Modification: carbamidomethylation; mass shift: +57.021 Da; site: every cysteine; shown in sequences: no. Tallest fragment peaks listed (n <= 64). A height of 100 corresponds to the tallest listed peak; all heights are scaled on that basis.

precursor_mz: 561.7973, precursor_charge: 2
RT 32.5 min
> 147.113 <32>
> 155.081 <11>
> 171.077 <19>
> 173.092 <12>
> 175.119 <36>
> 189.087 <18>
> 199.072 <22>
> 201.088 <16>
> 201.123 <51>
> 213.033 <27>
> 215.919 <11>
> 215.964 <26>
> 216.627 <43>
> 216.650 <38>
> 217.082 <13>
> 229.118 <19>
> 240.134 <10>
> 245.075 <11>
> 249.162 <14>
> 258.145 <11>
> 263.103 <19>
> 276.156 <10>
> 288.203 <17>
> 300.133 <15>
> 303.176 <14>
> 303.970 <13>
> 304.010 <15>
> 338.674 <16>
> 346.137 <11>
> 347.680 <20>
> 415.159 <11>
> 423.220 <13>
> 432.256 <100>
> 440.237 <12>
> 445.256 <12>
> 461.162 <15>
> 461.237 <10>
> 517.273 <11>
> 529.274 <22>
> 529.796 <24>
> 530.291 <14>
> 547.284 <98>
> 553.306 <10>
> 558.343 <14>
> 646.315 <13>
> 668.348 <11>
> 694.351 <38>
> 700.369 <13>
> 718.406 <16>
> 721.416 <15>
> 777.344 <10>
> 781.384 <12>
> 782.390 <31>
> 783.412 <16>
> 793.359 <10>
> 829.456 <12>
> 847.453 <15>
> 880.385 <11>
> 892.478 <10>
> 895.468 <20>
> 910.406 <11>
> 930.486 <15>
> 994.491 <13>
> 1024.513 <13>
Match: KM[Oxidation]EPVVFEK (good)
Chemical formula: C51H83N11O15S | Precursor error: +0.9 ppm | Explained intensity: 13% | Neutral mass: 1121.580 Da | Order taken from the database: M2-E3, P4-V6
Marked peaks: 147.113 y1, 258.145 y2-H2O, 276.156 y2, 423.220 y3, 529.796 precursor-CH4SO^2, 700.369 b6, 718.406 y6, 829.456 y7-H2O, 847.453 b7, 994.491 y8
Probably mixed in: VETSDEEINDLHQR, charge 3, m/z 562.26; its peaks: 175.119 y1, 229.118 b2, 303.176 y2, 440.237 y3, 668.348 y5, 782.390 y6, 895.468 y7, 1024.513 y8

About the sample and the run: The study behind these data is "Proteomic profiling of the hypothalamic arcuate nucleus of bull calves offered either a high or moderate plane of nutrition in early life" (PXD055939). Sample organism: Bos taurus. The study asks how a high versus moderate plane of nutrition from 2 to 12 weeks of age affects the proteome of the hypothalamic arcuate nucleus in dairy bull calves, in the context of earlier reproductive development. Arcuate nucleus tissue was collected at 12 weeks of age from calves in both diet groups and analysed by label-free proteomics, alongside miRNA and mRNA sequencing. Sample conditions: material: hypothalamic arcuate nucleus. Protease: trypsin. Precursors were fragmented using HCD; instrument: Q Exactive HF.